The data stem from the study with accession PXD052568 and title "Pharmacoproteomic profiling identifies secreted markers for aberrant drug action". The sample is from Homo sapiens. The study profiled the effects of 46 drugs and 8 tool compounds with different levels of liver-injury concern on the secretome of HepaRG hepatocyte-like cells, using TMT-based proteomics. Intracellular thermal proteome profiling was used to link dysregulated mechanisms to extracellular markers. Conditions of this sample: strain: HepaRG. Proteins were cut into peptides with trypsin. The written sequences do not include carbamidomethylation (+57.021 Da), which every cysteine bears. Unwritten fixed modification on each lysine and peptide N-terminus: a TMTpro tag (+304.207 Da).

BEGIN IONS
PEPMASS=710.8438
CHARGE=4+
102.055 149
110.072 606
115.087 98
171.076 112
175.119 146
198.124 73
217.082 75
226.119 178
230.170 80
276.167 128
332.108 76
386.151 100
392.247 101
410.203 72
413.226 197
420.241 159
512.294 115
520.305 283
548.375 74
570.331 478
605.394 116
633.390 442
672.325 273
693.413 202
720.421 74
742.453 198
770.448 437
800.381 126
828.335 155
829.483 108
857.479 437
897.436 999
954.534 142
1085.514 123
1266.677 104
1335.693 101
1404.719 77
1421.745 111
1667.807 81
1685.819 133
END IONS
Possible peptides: {"SQLHSPPGTGSSEDASTPQCVHTR": "99%"}
Modifications: only the fixed ones
Mass error: -0.7 ppm
Explained intensity: 78%
Backbone bonds with an ion: 15 of 23
From protein: E3 ubiquitin-protein ligase RNFT1 (RNFT1, Q5M7Z0)
Species: Homo sapiens
Precursor neutral mass: 2839.346 Da
Matched peaks: 175.119: y1+ +R; 276.167: y2+ +T; 413.226: y3+ +H; 512.294: y4+ +V; 672.325: y5+ +C; 800.381: y6+ +Q; 897.436: y7+ +P; 1085.514: y9+ +ST; 392.247: b1+ +S; 520.305: b2+ +Q; 633.390: b3+ +L; 770.448: b4+ +H; 857.479: b5+ +S; 954.534: b6+ +P; 1266.677: b10+; 420.241: b5-H2O++; 1335.693: b11-H2O+; 605.394: a3+; 742.453: a4+; 829.483: a5+; 198.124: internal-PQ-CO; 217.082: internal-SE; 226.119: internal-PQ; 332.108: internal-SED; 386.151: internal-PQC; 410.203: internal-PPGTG; 102.055: Imm-E; 110.072: Imm-H